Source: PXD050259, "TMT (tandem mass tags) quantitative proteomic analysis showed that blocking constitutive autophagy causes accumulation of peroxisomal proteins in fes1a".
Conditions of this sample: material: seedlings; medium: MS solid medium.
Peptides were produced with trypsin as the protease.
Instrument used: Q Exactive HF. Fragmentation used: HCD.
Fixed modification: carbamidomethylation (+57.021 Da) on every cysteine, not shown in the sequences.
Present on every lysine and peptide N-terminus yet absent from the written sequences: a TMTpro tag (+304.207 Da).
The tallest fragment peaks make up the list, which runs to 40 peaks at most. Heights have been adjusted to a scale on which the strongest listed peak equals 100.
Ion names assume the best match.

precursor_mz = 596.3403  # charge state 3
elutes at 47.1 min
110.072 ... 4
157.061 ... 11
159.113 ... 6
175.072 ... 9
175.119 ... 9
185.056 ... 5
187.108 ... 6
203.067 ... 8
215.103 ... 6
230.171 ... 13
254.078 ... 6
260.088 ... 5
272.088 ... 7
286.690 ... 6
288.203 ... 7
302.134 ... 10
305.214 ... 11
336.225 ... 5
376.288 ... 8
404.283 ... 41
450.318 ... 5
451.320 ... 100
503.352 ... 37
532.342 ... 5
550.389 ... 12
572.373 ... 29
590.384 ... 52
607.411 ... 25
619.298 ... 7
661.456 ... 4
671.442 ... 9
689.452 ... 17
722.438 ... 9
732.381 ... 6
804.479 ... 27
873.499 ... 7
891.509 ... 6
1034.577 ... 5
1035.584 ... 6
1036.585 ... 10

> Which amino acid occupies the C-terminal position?
K, lysine.

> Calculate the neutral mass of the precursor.
1785.999 Da, where the mass equals 3 times (m/z − 1.00728).

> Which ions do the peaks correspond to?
{"y1": 451.320, "y2": 550.389, "y3": 607.411, "y4": 722.438, "b1": 404.283, "b2": 503.352, "b3": 590.384, "b4": 689.452, "b5": 804.479, "b6": 891.509, "b3-H2O": 572.373, "b4-H2O": 671.442, "b6-H2O": 873.499, "a1": 376.288, "a4": 661.456, "int. SS-H2O": 157.061, "int. VS-CO": 159.113, "int. SS": 175.072, "int. DS-H2O": 185.056, "int. VS": 187.108, "int. DS": 203.067, "int. VD": 215.103, "int. SDG": 260.088, "int. SVD": 302.134, "tag ion": 305.214}

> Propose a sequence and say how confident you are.
VVSVDSSSDGVK (prob. 0.99)

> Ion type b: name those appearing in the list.
b1, b2, b3, b4, b5 and b6.

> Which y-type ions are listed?
y1, y2, y3 and y4.

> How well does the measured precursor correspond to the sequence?
Error in ppm: +1.2 (calculated m/z 596.3396).